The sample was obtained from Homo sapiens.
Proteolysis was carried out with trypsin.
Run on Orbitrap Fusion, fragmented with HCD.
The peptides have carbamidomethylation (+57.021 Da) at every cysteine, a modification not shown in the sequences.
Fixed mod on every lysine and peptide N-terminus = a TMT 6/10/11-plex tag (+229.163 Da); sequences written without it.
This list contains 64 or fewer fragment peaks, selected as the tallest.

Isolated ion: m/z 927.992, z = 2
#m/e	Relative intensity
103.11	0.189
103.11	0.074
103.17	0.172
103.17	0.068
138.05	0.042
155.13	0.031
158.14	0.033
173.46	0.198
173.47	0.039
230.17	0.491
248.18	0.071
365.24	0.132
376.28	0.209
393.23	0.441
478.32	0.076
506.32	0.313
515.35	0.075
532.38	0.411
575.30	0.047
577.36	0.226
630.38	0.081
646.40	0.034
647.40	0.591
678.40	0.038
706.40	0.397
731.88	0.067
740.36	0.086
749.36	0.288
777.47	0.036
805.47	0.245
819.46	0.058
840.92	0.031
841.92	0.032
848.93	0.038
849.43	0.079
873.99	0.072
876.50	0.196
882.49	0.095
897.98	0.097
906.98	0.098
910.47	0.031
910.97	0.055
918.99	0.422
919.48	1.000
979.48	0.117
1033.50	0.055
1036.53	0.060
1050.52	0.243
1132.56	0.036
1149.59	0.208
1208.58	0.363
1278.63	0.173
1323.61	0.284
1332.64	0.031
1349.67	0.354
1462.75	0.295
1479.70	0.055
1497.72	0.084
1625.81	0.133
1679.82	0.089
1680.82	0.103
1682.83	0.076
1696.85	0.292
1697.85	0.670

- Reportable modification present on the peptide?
  Nope.

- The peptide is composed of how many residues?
  Number of residues: 12.

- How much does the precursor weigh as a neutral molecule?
  1853.969 Da, the result of (m/z minus 1.00728) times 2.

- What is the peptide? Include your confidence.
  YLAEVACGDDRK
Certainty: secure, 99%

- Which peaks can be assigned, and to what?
  230.17 is tag ion, 365.24 is a1, 376.28 is y1, 393.23 is b1, 478.32 is a2, 506.32 is b2, 515.35 is y2-NH3, 532.38 is y2, 575.30 is y8²⁺, 577.36 is b3, 630.38 is y3-NH3, 647.40 is y3, 678.40 is a4, 706.40 is b4, 731.88 is y11²⁺, 740.36 is b11²⁺, 777.47 is a5, 805.47 is b5, 819.46 is y5, 876.50 is b6, 918.99 is prec-H2O²⁺, 919.48 is prec-NH3²⁺, 979.48 is y6, 1033.50 is y7-NH3, 1036.53 is b7, 1050.52 is y7, 1132.56 is y8-NH3, 1149.59 is y8, 1208.58 is b9, 1278.63 is y9, 1323.61 is b10, 1332.64 is y10-NH3, 1349.67 is y10, 1462.75 is y11, 1479.70 is b11

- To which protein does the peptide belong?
  14-3-3 protein theta (YWHAQ, P27348), residues 128 to 139.